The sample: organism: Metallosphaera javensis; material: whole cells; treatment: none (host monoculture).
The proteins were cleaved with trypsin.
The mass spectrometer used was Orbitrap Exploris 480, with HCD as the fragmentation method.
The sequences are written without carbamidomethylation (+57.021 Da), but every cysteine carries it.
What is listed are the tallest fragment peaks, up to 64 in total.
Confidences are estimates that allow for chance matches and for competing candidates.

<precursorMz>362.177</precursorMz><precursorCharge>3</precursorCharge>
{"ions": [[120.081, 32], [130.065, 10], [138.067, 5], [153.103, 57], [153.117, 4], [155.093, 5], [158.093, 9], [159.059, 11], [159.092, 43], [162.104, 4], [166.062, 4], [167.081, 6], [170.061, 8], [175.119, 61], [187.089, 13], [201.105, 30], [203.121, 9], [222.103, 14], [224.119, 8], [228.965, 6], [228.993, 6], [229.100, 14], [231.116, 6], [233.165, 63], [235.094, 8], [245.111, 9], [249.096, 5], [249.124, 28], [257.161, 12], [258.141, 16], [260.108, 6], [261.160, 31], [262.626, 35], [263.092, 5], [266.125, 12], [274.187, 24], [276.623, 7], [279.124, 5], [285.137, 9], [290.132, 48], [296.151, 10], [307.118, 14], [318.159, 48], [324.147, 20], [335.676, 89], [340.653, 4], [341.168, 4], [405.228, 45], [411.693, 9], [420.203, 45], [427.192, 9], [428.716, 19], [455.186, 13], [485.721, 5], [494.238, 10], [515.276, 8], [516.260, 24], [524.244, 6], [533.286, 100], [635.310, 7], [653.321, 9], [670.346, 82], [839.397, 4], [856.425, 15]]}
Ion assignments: 175.12 = y1, 274.19 = y2, 405.23 = y3, 533.29 = y4, 670.35 = y5, 335.68 = y5²⁺, 224.12 = y5³⁺, 856.43 = y6, 428.72 = y6²⁺, 494.24 = y7²⁺, 229.10 = b2, 276.62 = b4²⁺, 340.65 = b5²⁺, 158.09 = y1-NH3, 257.16 = y2-NH3, 515.28 = y4-H2O, 516.26 = y4-NH3, 653.32 = y5-NH3, 839.40 = y6-NH3, 420.20 = y6-NH3²⁺, 485.72 = y7-NH3²⁺, 201.11 = a2, 203.12 = int(MV-CO), 231.12 = int(MV), 260.11 = int(QM), 266.13 = int(HQ), 296.15 = int(WH-CO), 324.15 = int(WH), 455.19 = int(MWH), 159.09 = immonium W
Top candidate: PMWHQMVR (very high, 99%)
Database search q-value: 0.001; Observed mass: 1083.509 Da; Termini: one end was not made by the enzyme; Stretches of unproven order: none